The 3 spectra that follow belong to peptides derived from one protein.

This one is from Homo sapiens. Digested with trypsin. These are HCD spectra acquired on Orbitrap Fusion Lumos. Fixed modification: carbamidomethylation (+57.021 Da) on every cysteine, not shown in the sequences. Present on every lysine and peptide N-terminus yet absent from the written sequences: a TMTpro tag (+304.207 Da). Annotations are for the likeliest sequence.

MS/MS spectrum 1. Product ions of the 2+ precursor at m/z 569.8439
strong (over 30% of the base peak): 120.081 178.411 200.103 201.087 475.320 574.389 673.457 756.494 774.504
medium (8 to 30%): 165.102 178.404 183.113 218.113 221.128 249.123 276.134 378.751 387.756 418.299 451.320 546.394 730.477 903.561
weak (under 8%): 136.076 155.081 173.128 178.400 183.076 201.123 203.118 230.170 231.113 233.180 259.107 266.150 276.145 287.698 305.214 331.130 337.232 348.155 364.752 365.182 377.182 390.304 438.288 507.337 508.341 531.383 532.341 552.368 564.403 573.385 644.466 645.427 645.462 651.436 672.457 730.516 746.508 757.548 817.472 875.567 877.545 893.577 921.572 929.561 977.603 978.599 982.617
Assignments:
| m/z | ion |
|---|---|
| 218.11 | y2 |
| 365.18 | y3 |
| 418.30 | b1 |
| 475.32 | b2 |
| 574.39 | b3 |
| 673.46 | b4 |
| 774.50 | b5 |
| 921.57 | b6 |
| 200.10 | y2-18 |
| 201.09 | y2-17 |
| 348.16 | y3-17 |
| 756.49 | b5-18 |
| 903.56 | b6-18 |
| 390.30 | a1 |
| 546.39 | a3 |
| 645.46 | a4 |
| 746.51 | a5 |
| 893.58 | a6 |
| 173.13 | int VT-28 |
| 183.11 | int VT-18 |
| 201.12 | int VT |
| 221.13 | int TF-28 |
| 231.11 | int TF-18 |
| 249.12 | int TF |
| 276.13 | int FQ |
| 377.18 | int TFQ |
| 120.08 | immonium F |
| 305.21 | whole tag |
Top candidate: LGVVTFQA [confident, 99%]

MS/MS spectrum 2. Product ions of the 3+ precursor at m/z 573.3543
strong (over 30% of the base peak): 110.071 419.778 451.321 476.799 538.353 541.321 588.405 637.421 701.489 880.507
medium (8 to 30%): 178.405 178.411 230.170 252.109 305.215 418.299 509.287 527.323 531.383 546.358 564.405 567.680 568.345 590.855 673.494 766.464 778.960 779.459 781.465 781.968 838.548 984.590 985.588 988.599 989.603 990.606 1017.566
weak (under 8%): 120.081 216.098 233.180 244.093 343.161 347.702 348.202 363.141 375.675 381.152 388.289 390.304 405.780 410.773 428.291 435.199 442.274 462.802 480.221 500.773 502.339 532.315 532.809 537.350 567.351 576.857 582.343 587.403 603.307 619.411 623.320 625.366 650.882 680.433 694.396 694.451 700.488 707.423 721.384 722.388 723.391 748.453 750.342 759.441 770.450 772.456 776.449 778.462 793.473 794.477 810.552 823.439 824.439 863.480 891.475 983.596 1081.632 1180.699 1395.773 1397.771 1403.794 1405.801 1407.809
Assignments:
| m/z | ion |
|---|---|
| 451.32 | y1 |
| 538.35 | y2 |
| 637.42 | y3 |
| 766.46 | y4 |
| 880.51 | y5 |
| 1017.57 | y6 |
| 509.29 | y6^2 |
| 650.88 | y9^2 |
| 418.30 | b1 |
| 531.38 | b2 |
| 588.41 | b3 |
| 701.49 | b4 |
| 838.55 | b5 |
| 419.78 | b5^2 |
| 476.80 | b6^2 |
| 1081.63 | b7 |
| 541.32 | b7^2 |
| 1180.70 | b8 |
| 590.86 | b8^2 |
| 619.41 | y3-18 |
| 748.45 | y4-18 |
| 863.48 | y5-17 |
| 500.77 | y6-17^2 |
| 410.77 | b5-18^2 |
| 532.32 | b7-18^2 |
| 532.81 | b7-17^2 |
| 582.34 | b8-17^2 |
| 625.37 | b9-18^2 |
| 390.30 | a1 |
| 673.49 | a4 |
| 810.55 | a5 |
| 567.35 | prec-18^3 |
| 567.68 | prec-17^3 |
| 216.10 | int NE-28 |
| 244.09 | int NE |
| 252.11 | int HN |
| 343.16 | int NEV |
| 363.14 | int HNE-18 |
| 381.15 | int HNE |
| 480.22 | int HNEV |
| 110.07 | immonium H |
| 305.22 | whole tag |
Top candidate: ILGIHNEVSK [confident, 99%]

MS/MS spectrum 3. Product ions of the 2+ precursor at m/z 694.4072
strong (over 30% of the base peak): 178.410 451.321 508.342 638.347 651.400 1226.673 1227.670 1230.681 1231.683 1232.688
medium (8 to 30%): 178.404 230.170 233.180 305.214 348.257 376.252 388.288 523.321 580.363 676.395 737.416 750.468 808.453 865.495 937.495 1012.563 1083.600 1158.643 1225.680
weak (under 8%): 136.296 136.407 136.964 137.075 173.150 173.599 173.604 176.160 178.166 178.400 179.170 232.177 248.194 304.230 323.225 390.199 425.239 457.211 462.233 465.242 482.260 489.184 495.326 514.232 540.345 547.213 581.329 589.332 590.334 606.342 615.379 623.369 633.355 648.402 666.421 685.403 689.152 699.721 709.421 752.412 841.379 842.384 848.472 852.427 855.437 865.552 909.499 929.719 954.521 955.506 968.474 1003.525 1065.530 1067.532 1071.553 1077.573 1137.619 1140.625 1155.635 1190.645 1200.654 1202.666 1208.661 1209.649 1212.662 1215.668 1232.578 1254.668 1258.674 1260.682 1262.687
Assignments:
| m/z | ion |
|---|---|
| 451.32 | y1 |
| 580.36 | y2 |
| 651.40 | y3 |
| 750.47 | y4 |
| 865.50 | y5 |
| 1012.56 | y6 |
| 376.25 | b1 |
| 523.32 | b2 |
| 638.35 | b3 |
| 737.42 | b4 |
| 808.45 | b5 |
| 937.50 | b6 |
| 848.47 | y5-17 |
| 348.26 | a1 |
| 495.33 | a2 |
| 709.42 | a4 |
| 909.50 | a6 |
| 685.40 | prec-18^2 |
| 305.21 | whole tag |
Top candidate: AFDVAEK [confident, 99%]

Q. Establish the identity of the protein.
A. Alpha-actinin-1 (ACTN1, P12814).

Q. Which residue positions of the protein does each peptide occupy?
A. AFDVAEK (208-214), ILGIHNEVSK (568-577), LGVVTFQA (804-811).

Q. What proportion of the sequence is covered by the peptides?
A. The coverage comes to 25 of 892 residues, or 3%.